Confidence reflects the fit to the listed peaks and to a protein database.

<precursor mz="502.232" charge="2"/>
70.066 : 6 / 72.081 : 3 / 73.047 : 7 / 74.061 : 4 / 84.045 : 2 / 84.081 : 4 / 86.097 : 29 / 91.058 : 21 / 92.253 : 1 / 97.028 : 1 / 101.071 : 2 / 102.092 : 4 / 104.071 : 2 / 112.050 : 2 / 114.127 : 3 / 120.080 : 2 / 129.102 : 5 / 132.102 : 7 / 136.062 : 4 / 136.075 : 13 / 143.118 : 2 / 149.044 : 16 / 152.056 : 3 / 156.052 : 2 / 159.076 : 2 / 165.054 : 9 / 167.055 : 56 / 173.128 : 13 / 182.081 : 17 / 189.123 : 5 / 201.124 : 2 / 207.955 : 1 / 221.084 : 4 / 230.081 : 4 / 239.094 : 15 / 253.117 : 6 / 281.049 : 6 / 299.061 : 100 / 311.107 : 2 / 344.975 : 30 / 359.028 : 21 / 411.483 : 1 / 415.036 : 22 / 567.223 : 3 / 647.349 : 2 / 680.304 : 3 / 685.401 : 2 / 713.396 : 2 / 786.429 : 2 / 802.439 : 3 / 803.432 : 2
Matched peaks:
182.081  y1
253.117  y2
311.107  b2
567.223  b5
680.304  b6
84.045  imm(Q-NH3)
86.097  imm(L/I)
101.071  imm(Q)
136.075  imm(Y)
Peptide candidates:
1) YM(ox)AGQLAAY: 0.99
Calculated mass: 1002.4481 Da | Share of listed intensity explained: 16% | Bonds covered: 5 of 8 | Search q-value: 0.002 | Source protein: Threonylcarbamoyladenosine tRNA methylthiotransferase (CDKAL1, Q5VV42) | Position in protein: 82-90 | Precursor neutral mass: 1002.449 Da | Residues the ladder does not order: Y1-M2, A3-Q5

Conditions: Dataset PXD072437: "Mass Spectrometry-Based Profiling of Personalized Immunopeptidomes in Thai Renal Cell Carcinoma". The biological material was derived from Homo sapiens. The sample: material: kidney tumour tissue; clinical group: renal cell carcinoma; extract: HLA class I immunopeptides (W6/32 immunoprecipitation); fraction: 2. Undigested sample; no protease applied. Measurements were performed with Q Exactive HF as the instrument.